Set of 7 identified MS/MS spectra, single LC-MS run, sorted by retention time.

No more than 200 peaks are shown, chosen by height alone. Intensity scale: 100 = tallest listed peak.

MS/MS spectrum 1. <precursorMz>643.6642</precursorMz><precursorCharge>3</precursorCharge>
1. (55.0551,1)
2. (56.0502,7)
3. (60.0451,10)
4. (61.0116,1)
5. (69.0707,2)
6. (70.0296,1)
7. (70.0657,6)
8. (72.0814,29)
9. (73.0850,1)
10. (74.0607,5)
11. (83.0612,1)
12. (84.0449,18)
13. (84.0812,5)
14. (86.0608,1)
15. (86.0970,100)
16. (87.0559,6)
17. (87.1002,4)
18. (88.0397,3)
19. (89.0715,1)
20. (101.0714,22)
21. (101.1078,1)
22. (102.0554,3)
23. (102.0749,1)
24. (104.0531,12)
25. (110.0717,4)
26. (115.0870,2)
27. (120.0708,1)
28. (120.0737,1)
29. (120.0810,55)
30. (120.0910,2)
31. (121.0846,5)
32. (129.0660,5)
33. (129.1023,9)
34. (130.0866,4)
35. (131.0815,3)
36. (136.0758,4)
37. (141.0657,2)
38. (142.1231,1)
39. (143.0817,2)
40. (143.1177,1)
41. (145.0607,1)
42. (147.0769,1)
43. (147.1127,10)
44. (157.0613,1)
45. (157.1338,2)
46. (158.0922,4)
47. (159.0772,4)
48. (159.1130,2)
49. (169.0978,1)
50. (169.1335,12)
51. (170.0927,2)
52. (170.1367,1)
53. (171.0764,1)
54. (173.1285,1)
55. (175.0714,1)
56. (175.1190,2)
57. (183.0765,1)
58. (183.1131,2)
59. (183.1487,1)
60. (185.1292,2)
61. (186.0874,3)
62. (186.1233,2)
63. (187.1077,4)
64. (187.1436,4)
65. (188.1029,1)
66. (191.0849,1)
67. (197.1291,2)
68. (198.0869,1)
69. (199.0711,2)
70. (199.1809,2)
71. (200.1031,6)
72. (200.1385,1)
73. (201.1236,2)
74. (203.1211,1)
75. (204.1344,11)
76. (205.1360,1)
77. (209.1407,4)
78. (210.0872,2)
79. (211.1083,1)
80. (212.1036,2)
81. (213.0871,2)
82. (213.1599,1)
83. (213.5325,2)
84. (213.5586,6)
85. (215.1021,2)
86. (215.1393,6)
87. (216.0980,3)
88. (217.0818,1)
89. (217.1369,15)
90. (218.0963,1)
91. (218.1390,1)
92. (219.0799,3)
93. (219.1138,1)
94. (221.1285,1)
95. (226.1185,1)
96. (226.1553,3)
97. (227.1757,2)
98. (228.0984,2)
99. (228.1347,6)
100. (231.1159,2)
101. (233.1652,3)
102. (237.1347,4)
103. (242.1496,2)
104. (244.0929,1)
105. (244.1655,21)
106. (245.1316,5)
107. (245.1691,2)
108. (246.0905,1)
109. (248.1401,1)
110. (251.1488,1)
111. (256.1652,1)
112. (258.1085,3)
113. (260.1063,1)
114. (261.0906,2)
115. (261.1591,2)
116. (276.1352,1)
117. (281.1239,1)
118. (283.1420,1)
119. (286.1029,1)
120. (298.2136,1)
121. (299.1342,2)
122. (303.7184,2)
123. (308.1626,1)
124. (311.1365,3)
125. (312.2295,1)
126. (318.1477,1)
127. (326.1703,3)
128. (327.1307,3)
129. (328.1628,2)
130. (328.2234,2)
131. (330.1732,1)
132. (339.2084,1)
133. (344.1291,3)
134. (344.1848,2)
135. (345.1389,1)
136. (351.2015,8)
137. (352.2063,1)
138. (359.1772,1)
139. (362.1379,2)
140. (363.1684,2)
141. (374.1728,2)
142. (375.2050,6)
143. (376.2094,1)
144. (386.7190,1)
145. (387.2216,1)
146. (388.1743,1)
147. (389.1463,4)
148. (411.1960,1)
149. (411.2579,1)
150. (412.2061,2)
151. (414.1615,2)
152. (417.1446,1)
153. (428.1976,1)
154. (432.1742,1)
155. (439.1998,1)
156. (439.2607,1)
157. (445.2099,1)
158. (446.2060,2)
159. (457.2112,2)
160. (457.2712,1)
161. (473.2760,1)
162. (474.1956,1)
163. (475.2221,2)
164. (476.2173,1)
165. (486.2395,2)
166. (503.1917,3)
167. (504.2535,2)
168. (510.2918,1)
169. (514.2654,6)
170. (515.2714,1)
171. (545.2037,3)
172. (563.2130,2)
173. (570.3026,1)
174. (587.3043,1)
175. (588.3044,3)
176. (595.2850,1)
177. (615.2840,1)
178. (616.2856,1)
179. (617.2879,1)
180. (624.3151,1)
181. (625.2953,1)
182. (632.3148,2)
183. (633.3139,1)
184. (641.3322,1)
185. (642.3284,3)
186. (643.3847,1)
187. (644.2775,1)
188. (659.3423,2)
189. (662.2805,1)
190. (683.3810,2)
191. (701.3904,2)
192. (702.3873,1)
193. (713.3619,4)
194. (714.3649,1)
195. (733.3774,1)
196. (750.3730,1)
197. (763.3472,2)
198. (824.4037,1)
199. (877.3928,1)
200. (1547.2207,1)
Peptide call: IMETLLAASSAQAQYFGK [99%]
Share of listed intensity explained: 57%
Bond coverage: 10 of 17
Residues the ladder does not order: I1-M2, A7-Q12, A13-Q14
Ion assignments: 60.05 = immonium S, 74.06 = y1++, 84.04 = immonium E-H2O, 84.08 = immonium K-NH3, 86.10 = immonium L/I, 87.10 = immonium L/I isotope, 101.07 = immonium Q, 101.11 = immonium K, 102.06 = immonium E, 102.07 = immonium Q isotope, 104.05 = immonium M, 115.09 = AA-CO internal, 120.08 = immonium F, 121.08 = immonium F isotope, 129.10 = y1-H2O, 130.09 = y1-NH3, 131.08 = AS-CO internal, 136.08 = immonium Y, 141.07 = AS-H2O internal, 143.08 = AA internal, 147.08 = SS-CO internal, 147.11 = y1, 157.06 = SS-H2O internal, 157.13 = LA-CO internal, 159.08 = AS internal, 175.07 = SS internal, 185.13 = LA internal, 186.12 = y2-H2O, 187.11 = y2-NH3, 187.14 = TL-CO internal, 197.13 = TL-H2O internal, 199.18 = LL-CO internal, 200.10 = AQ internal, 204.13 = y2, 205.14 = y2 isotope, 215.14 = TL internal, 217.14 = a2, 218.14 = a2 isotope, 227.18 = LL internal, 245.13 = b2, 256.17 = LAA internal, 261.09 = ME internal, 283.14 = YF-CO internal, 298.21 = LLA internal, 311.14 = YF internal, 328.16 = QAQ internal, 328.22 = TLL internal, 344.13 = MET-H2O internal, 351.20 = y3, 352.21 = y3 isotope, 362.14 = MET internal, 363.17 = AQY internal, 374.17 = b3, 439.20 = QYF internal, 457.21 = b4-H2O, 475.22 = b4, 514.27 = y4, 515.27 = y4 isotope, 588.30 = b5, 625.30 = y5-NH3, 683.38 = b6-H2O, 701.39 = b6, 702.39 = b6 isotope, 713.36 = y6, 714.36 = y6 isotope
Probably co-isolated: AGSESMVQFLNMQEMPK (3+), giving 129.07 = b2, 216.10 = b3, 244.17 = y2, 345.14 = b4, 375.21 = y3, 432.17 = b5, 563.21 = b6, 662.28 = b7, 763.35 = y6, 877.39 = y7

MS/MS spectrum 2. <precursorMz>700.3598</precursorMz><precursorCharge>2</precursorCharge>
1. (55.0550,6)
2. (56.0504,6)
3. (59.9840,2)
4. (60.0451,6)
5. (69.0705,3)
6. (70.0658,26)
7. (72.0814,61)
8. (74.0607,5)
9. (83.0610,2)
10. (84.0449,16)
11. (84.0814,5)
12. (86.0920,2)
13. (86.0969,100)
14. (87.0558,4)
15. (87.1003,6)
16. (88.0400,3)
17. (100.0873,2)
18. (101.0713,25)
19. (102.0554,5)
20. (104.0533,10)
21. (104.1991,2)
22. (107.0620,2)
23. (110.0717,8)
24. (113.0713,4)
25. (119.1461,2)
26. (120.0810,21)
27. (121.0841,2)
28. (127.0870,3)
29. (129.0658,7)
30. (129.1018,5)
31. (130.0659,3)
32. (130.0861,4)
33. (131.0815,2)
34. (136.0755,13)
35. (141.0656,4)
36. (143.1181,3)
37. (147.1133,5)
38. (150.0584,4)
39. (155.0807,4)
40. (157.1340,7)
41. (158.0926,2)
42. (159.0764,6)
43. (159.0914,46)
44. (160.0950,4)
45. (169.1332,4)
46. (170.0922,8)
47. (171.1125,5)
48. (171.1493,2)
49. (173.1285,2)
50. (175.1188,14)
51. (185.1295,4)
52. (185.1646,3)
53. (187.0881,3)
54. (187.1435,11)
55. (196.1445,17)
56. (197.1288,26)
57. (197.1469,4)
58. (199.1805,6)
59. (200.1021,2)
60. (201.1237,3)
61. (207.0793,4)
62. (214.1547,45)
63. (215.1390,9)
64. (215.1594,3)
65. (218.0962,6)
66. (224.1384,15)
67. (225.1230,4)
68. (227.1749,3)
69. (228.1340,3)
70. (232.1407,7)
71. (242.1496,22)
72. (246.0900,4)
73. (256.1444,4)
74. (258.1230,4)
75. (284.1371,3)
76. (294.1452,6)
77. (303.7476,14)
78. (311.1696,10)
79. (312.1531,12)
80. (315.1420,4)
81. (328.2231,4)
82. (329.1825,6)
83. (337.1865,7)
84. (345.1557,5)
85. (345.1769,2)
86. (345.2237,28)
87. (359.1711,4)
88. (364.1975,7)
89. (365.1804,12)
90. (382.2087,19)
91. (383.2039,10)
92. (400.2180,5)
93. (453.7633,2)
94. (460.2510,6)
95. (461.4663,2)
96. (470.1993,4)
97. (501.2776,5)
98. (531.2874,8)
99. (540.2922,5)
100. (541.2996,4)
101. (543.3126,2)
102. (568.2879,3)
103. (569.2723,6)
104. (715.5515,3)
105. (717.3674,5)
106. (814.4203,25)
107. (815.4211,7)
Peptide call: QLSAWPWADIGR [99%]
Share of listed intensity explained: 55%
Bond coverage: 10 of 11
Organism: Fructobacillus tropaeoli
Residues the ladder does not order: Q1-L2
Ion assignments: 60.05 = immonium S, 70.07 = immonium P, 84.04 = immonium Q-NH3, 86.10 = immonium L/I, 87.10 = immonium L/I isotope, 88.04 = immonium D, 101.07 = a1, 131.08 = SA-CO internal, 141.07 = SA-H2O internal, 143.12 = IG-CO internal, 158.09 = y1-NH3, 159.08 = SA internal, 159.09 = immonium W, 160.10 = immonium W isotope, 171.11 = IG internal, 173.13 = LS-CO internal, 175.12 = y1, 201.12 = LS internal, 214.15 = a2, 215.16 = a2 isotope, 224.14 = b2-H2O, 225.12 = b2-NH3, 232.14 = y2, 242.15 = b2, 256.14 = WP-CO internal, 258.12 = AW internal, 284.14 = WP internal, 311.17 = b3-H2O, 312.15 = b3-NH3, 329.18 = b3, 345.16 = SAW internal, 345.22 = y3, 382.21 = b4-H2O, 400.22 = b4, 460.25 = y4, 470.20 = PWAD internal, 531.29 = y5, 568.29 = b5-H2O, 569.27 = b5-NH3, 717.37 = y6, 814.42 = y7, 815.42 = y7 isotope

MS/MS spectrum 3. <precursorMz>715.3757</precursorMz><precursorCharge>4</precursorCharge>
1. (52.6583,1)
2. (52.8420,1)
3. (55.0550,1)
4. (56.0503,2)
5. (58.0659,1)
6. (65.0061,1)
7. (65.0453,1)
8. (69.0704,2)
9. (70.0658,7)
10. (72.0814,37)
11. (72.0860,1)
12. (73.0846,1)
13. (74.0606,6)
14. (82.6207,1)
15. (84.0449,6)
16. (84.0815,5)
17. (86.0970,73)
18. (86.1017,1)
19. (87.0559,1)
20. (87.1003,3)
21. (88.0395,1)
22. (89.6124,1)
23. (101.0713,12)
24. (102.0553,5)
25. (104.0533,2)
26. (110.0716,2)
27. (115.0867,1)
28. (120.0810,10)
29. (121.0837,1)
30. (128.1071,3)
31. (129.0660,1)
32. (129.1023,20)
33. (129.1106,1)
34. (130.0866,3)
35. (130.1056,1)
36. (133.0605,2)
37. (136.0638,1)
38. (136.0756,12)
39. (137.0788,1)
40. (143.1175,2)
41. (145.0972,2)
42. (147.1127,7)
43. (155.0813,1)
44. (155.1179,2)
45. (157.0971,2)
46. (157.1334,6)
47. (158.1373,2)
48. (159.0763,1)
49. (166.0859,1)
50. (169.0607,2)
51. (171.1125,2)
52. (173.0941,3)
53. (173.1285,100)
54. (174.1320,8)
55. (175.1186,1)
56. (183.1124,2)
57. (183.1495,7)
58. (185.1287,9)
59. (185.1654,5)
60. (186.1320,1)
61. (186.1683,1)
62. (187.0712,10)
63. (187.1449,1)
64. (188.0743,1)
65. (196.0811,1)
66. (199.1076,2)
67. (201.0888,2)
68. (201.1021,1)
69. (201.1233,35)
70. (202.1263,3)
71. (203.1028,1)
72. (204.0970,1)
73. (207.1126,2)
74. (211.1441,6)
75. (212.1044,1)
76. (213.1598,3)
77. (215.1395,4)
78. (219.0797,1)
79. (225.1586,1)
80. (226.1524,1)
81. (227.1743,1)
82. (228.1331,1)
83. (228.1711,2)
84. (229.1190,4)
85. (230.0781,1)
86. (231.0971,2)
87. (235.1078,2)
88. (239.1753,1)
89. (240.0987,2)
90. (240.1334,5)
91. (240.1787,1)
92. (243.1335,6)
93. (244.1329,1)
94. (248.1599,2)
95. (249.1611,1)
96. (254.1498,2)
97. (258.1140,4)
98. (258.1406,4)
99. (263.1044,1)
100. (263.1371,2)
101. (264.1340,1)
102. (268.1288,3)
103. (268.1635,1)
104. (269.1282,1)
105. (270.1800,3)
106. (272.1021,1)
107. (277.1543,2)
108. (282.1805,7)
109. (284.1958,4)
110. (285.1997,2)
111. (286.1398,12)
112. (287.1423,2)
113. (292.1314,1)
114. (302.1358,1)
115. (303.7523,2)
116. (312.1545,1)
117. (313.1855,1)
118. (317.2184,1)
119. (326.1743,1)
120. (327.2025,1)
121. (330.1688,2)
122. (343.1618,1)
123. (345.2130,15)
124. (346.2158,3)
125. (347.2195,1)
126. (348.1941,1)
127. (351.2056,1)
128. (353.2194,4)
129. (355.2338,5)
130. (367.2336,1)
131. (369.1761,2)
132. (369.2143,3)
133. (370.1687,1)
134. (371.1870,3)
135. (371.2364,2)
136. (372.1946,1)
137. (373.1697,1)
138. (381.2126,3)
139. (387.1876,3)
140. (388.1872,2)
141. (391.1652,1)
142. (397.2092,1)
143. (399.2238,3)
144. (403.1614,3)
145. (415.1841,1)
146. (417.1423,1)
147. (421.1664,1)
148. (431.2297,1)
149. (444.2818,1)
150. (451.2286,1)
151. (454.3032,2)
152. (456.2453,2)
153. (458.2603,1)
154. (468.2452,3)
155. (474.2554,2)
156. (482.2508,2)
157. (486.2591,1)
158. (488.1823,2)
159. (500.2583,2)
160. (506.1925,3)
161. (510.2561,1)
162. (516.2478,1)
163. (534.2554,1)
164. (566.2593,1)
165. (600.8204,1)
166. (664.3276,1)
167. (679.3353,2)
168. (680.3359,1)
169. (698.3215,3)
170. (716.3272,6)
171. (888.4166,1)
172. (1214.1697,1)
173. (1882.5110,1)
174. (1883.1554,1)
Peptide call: TVEGVIEQYLATVKPMHNQFVEPTK [90%]
Share of listed intensity explained: 73%
Bond coverage: 9 of 24
Organism: Fructobacillus tropaeoli
Residues the ladder does not order: T1-V2, I6-K14, P15-V21
Ion assignments: 70.07 = immonium P, 72.08 = immonium V, 73.08 = immonium V isotope, 74.06 = y1++, 84.04 = immonium E-H2O, 84.08 = immonium K-NH3, 86.10 = immonium L/I, 87.06 = immonium N, 87.10 = immonium L/I isotope, 101.07 = immonium Q, 102.06 = immonium E, 104.05 = immonium M, 110.07 = immonium H, 120.08 = immonium F, 121.08 = immonium F isotope, 129.10 = y1-H2O, 130.09 = y1-NH3, 130.11 = y1-H2O isotope, 136.08 = immonium Y, 137.08 = immonium Y isotope, 147.11 = y1, 157.10 = GV internal, 157.13 = LA-CO internal, 159.08 = EG-CO internal, 169.06 = EG-H2O internal, 171.11 = PT-CO internal, 173.13 = a2, 174.13 = a2 isotope, 183.11 = b2-H2O, 185.13 = LA internal, 185.17 = VI-CO internal, 186.13 = LA internal isotope, 186.17 = VI-CO internal isotope, 187.07 = EG internal, 188.07 = EG internal isotope, 199.11 = PT internal, 201.12 = b2, 202.13 = b2 isotope, 213.16 = VI internal, 215.14 = IE-CO internal, 228.17 = VK internal, 229.12 = y4-NH3++, 243.13 = IE internal, 248.16 = y2, 249.16 = YL-CO internal, 264.13 = QY-CO internal, 268.13 = VEG-H2O internal, 270.18 = GVI internal, 277.15 = YL internal, 286.14 = VEG internal, 287.14 = VEG internal isotope, 292.13 = QY internal, 312.15 = b3-H2O, 327.20 = y3-H2O, 330.17 = b3, 345.21 = y3, 346.22 = y3 isotope, 347.22 = y3 2nd isotope, 348.19 = YLA internal, 369.18 = b4-H2O, 387.19 = b4, 388.19 = b4 isotope, 399.22 = EGVI internal, 456.25 = y4-H2O, 458.26 = a5, 468.25 = b5-H2O, 474.26 = y4, 486.26 = b5, 534.26 = IEQY internal, 664.33 = y11++

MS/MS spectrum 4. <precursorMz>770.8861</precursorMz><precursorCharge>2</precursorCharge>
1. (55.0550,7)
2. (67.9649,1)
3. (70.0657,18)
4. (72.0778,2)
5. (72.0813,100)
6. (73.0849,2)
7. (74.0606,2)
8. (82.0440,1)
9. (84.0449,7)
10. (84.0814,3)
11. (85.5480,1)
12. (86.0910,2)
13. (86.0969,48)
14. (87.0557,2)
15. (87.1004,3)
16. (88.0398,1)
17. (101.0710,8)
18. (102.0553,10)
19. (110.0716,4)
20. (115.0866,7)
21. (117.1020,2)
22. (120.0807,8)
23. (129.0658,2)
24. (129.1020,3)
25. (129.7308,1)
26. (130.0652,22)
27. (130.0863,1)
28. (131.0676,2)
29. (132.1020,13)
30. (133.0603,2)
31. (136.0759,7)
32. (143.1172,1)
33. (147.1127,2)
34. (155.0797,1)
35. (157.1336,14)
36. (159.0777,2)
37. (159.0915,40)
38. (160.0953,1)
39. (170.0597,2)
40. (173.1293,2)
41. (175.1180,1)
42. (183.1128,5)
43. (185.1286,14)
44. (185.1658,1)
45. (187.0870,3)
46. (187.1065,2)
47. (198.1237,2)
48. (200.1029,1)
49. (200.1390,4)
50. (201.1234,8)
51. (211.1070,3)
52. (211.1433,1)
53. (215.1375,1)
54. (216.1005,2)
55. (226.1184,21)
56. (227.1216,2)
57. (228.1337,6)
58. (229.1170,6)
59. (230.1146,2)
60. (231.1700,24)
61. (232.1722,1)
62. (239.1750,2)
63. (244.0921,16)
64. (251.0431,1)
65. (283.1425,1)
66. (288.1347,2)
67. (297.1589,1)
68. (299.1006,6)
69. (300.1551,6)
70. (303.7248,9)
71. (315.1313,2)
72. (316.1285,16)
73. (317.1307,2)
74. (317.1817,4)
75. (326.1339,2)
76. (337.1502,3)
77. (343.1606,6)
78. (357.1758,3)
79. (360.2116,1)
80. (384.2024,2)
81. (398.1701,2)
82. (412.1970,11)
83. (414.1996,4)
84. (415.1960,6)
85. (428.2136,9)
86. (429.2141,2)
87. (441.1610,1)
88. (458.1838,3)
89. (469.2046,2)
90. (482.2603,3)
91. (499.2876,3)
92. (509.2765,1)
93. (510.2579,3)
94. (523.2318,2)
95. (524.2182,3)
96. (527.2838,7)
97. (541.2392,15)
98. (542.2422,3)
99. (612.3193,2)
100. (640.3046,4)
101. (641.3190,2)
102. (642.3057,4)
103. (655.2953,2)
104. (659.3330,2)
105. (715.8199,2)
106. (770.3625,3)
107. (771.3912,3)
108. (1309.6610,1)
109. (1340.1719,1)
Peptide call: ALDQVDQPQWEVL [99%]
Share of listed intensity explained: 72%
Bond coverage: 8 of 12
Organism: Fructobacillus tropaeoli
Residues the ladder does not order: A1-L2, Q7-W10
Ion assignments: 70.07 = immonium P, 72.08 = immonium V, 73.08 = immonium V isotope, 84.04 = immonium E-H2O, 86.10 = immonium L/I, 87.10 = immonium L/I isotope, 88.04 = immonium D, 101.07 = immonium Q, 102.06 = immonium E, 132.10 = y1, 157.13 = a2, 159.09 = immonium W, 160.10 = immonium W isotope, 185.13 = b2, 198.12 = QP-CO internal, 200.14 = QV-CO internal, 201.12 = LD-CO internal, 226.12 = QP internal, 227.12 = QP internal isotope, 228.13 = QV internal, 229.12 = LD internal, 231.17 = y2, 232.17 = y2 isotope, 244.09 = DQ internal, 288.13 = WE-CO internal, 300.16 = b3, 316.13 = WE internal, 317.13 = WE internal isotope, 343.16 = DQV internal, 357.18 = LDQ internal, 360.21 = y3, 412.20 = PQW internal, 415.20 = WEV internal, 428.21 = b4, 429.21 = b4 isotope, 469.20 = DQPQ internal, 499.29 = a5, 509.28 = b5-H2O, 510.26 = b5-NH3, 527.28 = b5, 541.24 = PQWE internal, 542.24 = PQWE internal isotope, 640.30 = PQWEV internal, 642.31 = b6

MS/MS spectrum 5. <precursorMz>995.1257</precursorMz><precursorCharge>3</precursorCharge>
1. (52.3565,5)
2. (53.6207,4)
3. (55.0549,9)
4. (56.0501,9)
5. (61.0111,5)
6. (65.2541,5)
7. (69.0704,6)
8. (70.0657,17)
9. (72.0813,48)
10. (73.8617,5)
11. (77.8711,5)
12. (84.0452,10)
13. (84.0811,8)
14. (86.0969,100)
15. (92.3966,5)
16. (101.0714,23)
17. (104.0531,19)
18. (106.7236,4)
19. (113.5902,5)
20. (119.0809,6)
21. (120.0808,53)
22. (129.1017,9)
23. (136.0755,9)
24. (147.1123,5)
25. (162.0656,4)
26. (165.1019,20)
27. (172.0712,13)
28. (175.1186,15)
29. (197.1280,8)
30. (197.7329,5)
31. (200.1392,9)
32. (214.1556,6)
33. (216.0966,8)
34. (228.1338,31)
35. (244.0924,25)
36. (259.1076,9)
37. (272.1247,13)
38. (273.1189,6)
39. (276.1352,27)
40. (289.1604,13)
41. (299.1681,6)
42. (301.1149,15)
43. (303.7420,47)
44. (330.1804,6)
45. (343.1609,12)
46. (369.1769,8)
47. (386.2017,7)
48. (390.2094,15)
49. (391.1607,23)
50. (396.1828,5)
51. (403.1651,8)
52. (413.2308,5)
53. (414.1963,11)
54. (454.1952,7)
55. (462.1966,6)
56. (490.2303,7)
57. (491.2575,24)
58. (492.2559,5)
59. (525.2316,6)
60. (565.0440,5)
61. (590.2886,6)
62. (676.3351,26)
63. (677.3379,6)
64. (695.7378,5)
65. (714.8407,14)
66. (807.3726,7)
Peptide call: FQDAGVDVGMVQIGNEITNGMMGQTTNR [90%]
Share of listed intensity explained: 67%
Bond coverage: 9 of 27
Organism: Fructobacillus tropaeoli
Residues the ladder does not order: F1-Q2, G5-M21, G23-Q24
Ion assignments: 72.08 = immonium V, 84.05 = immonium E-H2O, 86.10 = immonium L/I, 101.07 = immonium Q, 104.05 = immonium M, 120.08 = immonium F, 172.07 = GN internal, 175.12 = y1, 200.14 = VQ-CO internal, 216.10 = TN internal, 228.13 = VQ internal, 244.09 = QD internal, 259.11 = b2-NH3, 272.12 = GVD internal, 273.12 = TNG internal, 276.14 = b2, 289.16 = y2, 299.17 = QIG internal, 301.11 = GNE internal, 343.16 = DAGV internal, 386.20 = ITNG internal, 390.21 = y3, 391.16 = b3, 403.17 = DVGM internal, 414.20 = IGNE internal, 462.20 = b4, 491.26 = y4, 676.34 = y6, 677.34 = y6 isotope, 807.37 = y7

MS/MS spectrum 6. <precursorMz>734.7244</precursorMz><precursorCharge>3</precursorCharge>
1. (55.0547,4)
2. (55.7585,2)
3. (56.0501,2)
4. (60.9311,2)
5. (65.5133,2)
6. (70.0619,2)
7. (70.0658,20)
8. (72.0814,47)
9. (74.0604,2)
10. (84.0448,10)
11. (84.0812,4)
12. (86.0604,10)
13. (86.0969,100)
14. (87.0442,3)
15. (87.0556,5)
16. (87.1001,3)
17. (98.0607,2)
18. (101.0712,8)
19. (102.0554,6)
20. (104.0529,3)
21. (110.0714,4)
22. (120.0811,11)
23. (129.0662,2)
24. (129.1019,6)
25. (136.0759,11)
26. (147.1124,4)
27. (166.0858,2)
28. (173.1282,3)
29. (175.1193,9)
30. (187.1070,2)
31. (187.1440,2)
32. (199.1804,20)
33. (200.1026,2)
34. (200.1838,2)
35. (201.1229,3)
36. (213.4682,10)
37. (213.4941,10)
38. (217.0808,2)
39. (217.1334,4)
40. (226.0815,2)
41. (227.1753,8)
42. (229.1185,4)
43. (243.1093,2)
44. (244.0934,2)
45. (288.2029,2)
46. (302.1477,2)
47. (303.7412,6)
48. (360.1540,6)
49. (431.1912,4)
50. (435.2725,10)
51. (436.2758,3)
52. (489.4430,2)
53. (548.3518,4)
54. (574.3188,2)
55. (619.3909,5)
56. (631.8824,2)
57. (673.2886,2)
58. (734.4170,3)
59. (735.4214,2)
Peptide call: ILPFDAQNVLDNQDAIFIR [90%]
Share of listed intensity explained: 70%
Bond coverage: 6 of 18
Organism: Fructobacillus tropaeoli
Residues the ladder does not order: P3-D14
Ion assignments: 70.07 = immonium P, 72.08 = immonium V, 84.04 = immonium Q-NH3, 86.10 = immonium L/I, 87.06 = immonium N, 87.10 = immonium L/I isotope, 101.07 = immonium Q, 120.08 = immonium F, 175.12 = y1, 199.18 = a2, 200.10 = AQ internal, 200.18 = a2 isotope, 201.12 = LD-CO internal, 227.18 = b2, 229.12 = LD internal, 243.11 = QN internal, 244.09 = QD internal, 288.20 = y2, 360.15 = PFD internal, 431.19 = PFDA internal, 435.27 = y3, 436.28 = y3 isotope, 548.35 = y4, 619.39 = y5, 673.29 = PFDAQN internal

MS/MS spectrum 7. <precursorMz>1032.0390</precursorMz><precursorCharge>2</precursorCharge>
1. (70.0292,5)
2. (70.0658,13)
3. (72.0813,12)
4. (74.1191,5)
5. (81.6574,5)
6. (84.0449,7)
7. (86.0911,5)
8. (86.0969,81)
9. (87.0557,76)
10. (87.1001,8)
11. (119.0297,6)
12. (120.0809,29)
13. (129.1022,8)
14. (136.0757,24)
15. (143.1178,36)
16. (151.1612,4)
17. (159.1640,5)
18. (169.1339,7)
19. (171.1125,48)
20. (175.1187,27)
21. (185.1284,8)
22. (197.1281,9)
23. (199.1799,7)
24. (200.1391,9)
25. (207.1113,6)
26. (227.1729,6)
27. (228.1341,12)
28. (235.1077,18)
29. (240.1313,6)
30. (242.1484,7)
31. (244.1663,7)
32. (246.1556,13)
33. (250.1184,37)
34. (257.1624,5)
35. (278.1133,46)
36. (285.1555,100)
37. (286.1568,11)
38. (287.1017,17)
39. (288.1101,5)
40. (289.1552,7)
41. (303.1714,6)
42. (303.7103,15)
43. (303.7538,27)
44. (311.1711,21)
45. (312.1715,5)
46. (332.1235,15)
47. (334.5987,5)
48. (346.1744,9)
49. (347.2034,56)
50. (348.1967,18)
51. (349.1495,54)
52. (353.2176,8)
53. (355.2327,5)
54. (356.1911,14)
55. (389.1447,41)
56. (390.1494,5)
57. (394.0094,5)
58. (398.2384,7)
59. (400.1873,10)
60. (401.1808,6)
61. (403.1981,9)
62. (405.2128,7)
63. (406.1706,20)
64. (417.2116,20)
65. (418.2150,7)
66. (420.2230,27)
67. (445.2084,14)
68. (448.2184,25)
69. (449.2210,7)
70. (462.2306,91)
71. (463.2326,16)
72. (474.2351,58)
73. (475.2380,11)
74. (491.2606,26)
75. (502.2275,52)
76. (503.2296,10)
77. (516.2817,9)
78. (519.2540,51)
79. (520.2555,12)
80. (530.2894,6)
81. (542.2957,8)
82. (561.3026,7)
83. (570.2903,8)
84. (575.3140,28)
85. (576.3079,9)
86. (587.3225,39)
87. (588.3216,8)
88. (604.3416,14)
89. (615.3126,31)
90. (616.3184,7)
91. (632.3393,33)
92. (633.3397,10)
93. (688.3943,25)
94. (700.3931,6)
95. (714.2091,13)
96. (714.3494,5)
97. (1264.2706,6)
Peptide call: GLNYALIDEADSILIDTAR [99%]
Share of listed intensity explained: 65%
Bond coverage: 11 of 18
Organism: Fructobacillus tropaeoli
Residues the ladder does not order: G1-L2, I7-I13
Ion assignments: 84.04 = immonium E-H2O, 86.10 = immonium L/I, 87.06 = immonium N, 87.10 = immonium L/I isotope, 136.08 = immonium Y, 143.12 = a2, 171.11 = b2, 175.12 = y1, 185.13 = AL internal, 199.18 = LI-CO internal, 200.14 = LN-CO internal, 207.11 = YA-CO internal, 227.17 = LI internal, 228.13 = LN internal, 235.11 = YA internal, 246.16 = y2, 250.12 = NY-CO internal, 257.16 = a3, 278.11 = NY internal, 285.16 = b3, 286.16 = b3 isotope, 347.20 = y3, 349.15 = NYA internal, 420.22 = a4, 445.21 = y4-NH3, 448.22 = b4, 449.22 = b4 isotope, 462.23 = y4, 463.23 = y4 isotope, 491.26 = a5, 502.23 = b5-NH3, 503.23 = b5-NH3 isotope, 519.25 = b5, 520.26 = b5 isotope, 575.31 = y5, 604.34 = a6, 615.31 = b6-NH3, 616.32 = b6-NH3 isotope, 632.34 = b6, 633.34 = b6 isotope, 688.39 = y6

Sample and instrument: Sample organism: Fructobacillus tropaeoli. Cell-free extract separated by SEC (Superdex 200) with ICP-MS detection of Se; main peak collected, reduced (DTT), alkylated (iodoacetamide), trypsin digested on filter; nanoLC C18 90 min gradient, Q Exactive HF MS/MS. Sample details: strain: CRL 2034; material: cell-free extract; medium: MRSf; time: 24 h growth; extract: size-exclusion chromatography selenium peak fraction, trypsin digest. The digestion used trypsin. Instrument = Q Exactive HF; fragmentation = HCD.